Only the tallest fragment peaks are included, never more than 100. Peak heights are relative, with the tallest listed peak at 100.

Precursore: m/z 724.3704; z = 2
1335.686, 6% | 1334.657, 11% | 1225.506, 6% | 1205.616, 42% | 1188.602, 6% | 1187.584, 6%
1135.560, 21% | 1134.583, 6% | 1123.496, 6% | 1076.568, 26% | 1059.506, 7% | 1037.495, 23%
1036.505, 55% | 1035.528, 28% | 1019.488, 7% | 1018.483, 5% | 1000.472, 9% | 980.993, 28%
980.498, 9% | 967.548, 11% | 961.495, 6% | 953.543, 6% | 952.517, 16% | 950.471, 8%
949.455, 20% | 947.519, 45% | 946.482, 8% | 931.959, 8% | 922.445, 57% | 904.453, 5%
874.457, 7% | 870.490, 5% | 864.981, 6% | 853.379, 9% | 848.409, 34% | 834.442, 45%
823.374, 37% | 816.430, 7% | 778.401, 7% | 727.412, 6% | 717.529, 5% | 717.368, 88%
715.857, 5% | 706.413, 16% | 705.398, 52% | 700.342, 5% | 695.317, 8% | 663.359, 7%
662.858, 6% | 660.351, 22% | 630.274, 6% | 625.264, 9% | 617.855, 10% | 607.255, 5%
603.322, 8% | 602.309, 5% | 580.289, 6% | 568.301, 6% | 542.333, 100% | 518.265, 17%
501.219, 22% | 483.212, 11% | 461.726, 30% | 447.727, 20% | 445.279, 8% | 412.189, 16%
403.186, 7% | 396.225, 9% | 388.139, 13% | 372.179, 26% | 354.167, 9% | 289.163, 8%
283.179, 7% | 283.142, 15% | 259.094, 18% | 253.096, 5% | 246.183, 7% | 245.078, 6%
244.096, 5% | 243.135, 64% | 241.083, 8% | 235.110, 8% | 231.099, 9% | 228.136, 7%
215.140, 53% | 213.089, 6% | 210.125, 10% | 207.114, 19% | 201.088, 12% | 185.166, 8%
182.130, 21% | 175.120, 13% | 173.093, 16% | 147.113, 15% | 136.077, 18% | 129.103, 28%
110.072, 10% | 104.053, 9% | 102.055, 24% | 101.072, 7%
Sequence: IEEELEYPGQIK, 0.99
Modified residues: none
Elemental formula: C65H102N14O23
Calculated monoisotopic mass: 1446.7242 Da
Error: +1.4 ppm
Explained intensity: 40%
Bonds covered: 9 of 11
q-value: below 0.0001
From protein: Ribonuclease Y (rny, A0A8S0WH74)
Protein positions: 491-502
Species: Acididesulfobacillus acetoxydans
Residues the ladder does not order: G9-I11
Annotated peaks:
147.113,y1
445.279,y4
542.333,y5
705.398,y6
834.442,y7
947.519,y8
1076.568,y9
1205.616,y10
1334.657,y11
243.135,b2
372.179,b3
501.219,b4
129.103,y1-H2O
816.430,y7-H2O
354.167,b3-H2O
483.212,b4-H2O
215.140,a2
715.857,precursor-NH3 2+
283.142,int PGQ
388.139,int EEE
396.225,int PGQI
101.072,imm(Q)
102.055,imm(E)
136.077,imm(Y)
Apparently also in the isolation window: TGAGHGVDQVLVSTMGGSQVNR (3+), giving y1 175.120, y2 289.163, b7 580.289, y5 603.322, b8 695.317, y7 717.368, b9 823.374, y8 848.409, b10 922.445, y9 949.455, b11 1035.528, y11 1135.560

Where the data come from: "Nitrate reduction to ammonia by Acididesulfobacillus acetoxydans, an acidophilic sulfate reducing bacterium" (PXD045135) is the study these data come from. In terms of species, the sample is from Acididesulfobacillus acetoxydans. Proteins were proteolysed with trypsin. Instrument and fragmentation method: Orbitrap Exploris 480, HCD.